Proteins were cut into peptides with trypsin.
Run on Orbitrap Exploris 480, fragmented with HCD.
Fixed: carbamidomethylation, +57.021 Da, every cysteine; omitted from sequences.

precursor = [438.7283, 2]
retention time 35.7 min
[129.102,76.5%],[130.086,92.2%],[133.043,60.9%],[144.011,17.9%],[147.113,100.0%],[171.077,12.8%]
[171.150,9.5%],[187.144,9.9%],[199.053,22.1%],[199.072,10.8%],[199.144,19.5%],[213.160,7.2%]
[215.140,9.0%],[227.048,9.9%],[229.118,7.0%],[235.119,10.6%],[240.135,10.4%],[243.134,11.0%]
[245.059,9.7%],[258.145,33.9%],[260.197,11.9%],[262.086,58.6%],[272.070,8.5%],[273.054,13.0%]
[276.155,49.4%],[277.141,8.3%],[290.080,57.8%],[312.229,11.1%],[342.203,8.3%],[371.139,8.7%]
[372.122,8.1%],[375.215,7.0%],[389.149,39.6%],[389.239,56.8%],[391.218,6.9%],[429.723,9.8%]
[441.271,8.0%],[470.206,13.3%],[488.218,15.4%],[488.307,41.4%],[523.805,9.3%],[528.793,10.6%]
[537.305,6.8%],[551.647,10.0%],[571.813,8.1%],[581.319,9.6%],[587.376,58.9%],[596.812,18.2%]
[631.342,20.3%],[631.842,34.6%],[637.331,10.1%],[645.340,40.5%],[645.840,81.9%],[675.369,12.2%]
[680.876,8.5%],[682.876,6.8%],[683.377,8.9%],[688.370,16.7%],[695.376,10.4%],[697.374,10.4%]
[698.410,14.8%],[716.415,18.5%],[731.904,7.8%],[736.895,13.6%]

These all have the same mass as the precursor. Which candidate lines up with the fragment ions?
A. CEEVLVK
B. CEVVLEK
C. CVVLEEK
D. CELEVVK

Chosen: B (CEVVLEK).

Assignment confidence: 99%
Ion assignments:
147.11	y1
276.16	y2
389.24	y3
488.31	y4
587.38	y5
716.42	y6
290.08	b2
389.15	b3
488.22	b4
129.10	y1-H2O
130.09	y1-NH3
258.15	y2-H2O
698.41	y6-H2O
272.07	b2-H2O
371.14	b3-H2O
470.21	b4-H2O
133.04	a1
262.09	a2
429.72	p-H2O^2
171.15	int. VV-CO
199.14	int. VV
213.16	int. VL
215.14	int. LE-CO
229.12	int. EV
243.13	int. LE
312.23	int. VVL
342.20	int. VLE
441.27	int. EVVL